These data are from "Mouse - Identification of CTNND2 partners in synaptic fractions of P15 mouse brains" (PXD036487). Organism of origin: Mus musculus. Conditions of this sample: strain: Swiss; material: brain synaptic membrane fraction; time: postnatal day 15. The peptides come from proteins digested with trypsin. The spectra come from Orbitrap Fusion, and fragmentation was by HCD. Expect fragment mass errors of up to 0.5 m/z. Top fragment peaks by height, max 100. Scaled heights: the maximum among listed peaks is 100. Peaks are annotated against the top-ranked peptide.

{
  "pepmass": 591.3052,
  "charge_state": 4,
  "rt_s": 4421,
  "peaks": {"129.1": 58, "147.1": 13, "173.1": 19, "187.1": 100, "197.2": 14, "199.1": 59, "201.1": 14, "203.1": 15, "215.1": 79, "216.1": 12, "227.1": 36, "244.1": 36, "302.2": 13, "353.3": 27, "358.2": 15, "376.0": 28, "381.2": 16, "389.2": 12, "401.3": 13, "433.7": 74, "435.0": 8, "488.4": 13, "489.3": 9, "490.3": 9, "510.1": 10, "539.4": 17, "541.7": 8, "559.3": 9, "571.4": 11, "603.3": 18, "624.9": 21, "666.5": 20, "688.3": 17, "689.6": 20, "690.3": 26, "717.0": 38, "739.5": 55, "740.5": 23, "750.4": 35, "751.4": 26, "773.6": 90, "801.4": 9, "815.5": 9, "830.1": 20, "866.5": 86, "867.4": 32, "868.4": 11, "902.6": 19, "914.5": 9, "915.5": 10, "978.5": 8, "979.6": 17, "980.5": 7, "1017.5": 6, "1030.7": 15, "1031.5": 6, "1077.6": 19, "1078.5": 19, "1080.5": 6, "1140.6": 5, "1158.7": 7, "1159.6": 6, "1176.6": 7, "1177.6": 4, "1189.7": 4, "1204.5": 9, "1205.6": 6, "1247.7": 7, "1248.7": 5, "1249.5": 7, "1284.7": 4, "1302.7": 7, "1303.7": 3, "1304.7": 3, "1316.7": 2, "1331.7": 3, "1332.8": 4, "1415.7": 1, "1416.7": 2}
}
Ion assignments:
129.1 y1-H2O
147.1 y1
302.2 y5^2
376.0 y6^2
389.2 y3
401.3 b7^2
488.4 y4
559.3 y14^3
603.3 y5
688.3 b6
739.5 b19^3
750.4 y6
801.4 b7
902.6 b8
978.5 y8
1030.7 b9
1140.6 b10-H2O
1158.7 b10
1204.5 y10
1205.6 y10 13C
1332.8 y11
Top candidate: KLDEDSLTKQPEEVFDVLEK
P(correct): 0.98
Mods: none; Theoretical neutral mass: 2361.1951 Da; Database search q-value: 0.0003; Protein match: Serine/threonine-protein kinase 4 (Stk4, Q9JI11); Position in protein: 16-35; Organism: Mus musculus; Measured neutral mass: 2361.192 Da